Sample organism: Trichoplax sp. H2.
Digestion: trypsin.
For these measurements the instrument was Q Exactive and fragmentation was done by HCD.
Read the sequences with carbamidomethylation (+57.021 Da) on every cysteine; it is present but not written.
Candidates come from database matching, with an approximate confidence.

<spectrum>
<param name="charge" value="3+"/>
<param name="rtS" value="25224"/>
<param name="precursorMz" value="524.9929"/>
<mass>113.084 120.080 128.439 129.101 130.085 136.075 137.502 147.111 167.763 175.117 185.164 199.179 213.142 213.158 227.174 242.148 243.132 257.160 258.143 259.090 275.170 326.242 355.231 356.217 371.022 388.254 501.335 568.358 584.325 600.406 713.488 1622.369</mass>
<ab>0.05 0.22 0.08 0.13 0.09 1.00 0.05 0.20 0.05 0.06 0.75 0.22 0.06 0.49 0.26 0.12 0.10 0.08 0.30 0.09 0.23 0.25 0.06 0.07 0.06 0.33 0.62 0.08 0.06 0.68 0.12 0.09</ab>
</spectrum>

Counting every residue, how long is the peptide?
Residues: 13.

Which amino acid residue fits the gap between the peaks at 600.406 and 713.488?
That is a gap of 113.082, so it matches leucine or isoleucine (L/I) (residue mass 113.084).

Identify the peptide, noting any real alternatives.
VLLLEEYLVLLQK (confident, 99%)

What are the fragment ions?
y1-H2O	129.101
y1-NH3	130.085
Imm-Y	136.075
y1	147.111
a2	185.164
int(LL-CO)	199.179
b2	213.158
int(LL)	227.174
int(LQ)	242.148
int(LE)	243.132
y2-H2O	257.160
y2-NH3	258.143
int(EE)	259.090
y2	275.170
b3	326.242
int(LLQ)	355.231
int(LLE)	356.217
y3	388.254
y4	501.335
y5	600.406
y6	713.488

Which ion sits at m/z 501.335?
You are looking at y4 at m/z 501.335, which corresponds to the last 4 residues (LLQK), charge 1+.

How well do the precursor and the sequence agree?
We calculate m/z 524.9919, so the error is +1.9 ppm.

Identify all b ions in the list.
b2 and b3.

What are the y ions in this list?
y1, y2, y3, y4, y5 and y6.